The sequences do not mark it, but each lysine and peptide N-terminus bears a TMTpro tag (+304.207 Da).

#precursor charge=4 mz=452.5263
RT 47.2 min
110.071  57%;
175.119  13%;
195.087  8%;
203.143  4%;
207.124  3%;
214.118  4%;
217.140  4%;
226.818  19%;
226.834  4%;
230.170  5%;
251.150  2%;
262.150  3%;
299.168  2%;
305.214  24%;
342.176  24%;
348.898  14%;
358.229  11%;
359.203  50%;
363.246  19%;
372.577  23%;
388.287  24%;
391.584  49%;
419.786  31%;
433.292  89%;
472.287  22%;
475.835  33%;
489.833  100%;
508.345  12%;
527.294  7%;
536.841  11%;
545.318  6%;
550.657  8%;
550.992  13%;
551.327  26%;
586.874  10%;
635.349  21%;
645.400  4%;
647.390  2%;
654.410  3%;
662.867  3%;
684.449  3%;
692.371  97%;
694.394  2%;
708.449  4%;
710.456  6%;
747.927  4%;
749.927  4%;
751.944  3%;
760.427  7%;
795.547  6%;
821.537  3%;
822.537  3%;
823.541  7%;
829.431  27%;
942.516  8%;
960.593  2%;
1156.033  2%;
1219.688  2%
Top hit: QKLHGYLPSR
Confidence in the match: 99%
Elemental formula: C70[13C]14H137N19[15N]4O20 | Precursor mass error: -0.0 ppm | Intensity explained: 65% | Backbone bonds with an ion: 8 of 9 | Observed mass: 1806.076 Da | Residues the ladder does not order: Q1-K2
Marked peaks: 175.119: y1 +R; 262.150: y2 +S; 359.203: y3 +P; 472.287: y4 +L; 635.349: y5 +Y; 692.371: y6 +G; 829.431: y7 +H; 942.516: y8 +L; 433.292: b2²⁺ +QK; 489.833: b3²⁺ +L; 372.577: b4³⁺ +H; 586.874: b5²⁺ +G; 391.584: b5³⁺; 342.176: y3-NH3; 195.087: int. HG; 251.150: int. LH; 110.071: immonium H; 305.214: intact tag

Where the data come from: Digestion: trypsin. Spectrometer: Orbitrap Fusion Lumos.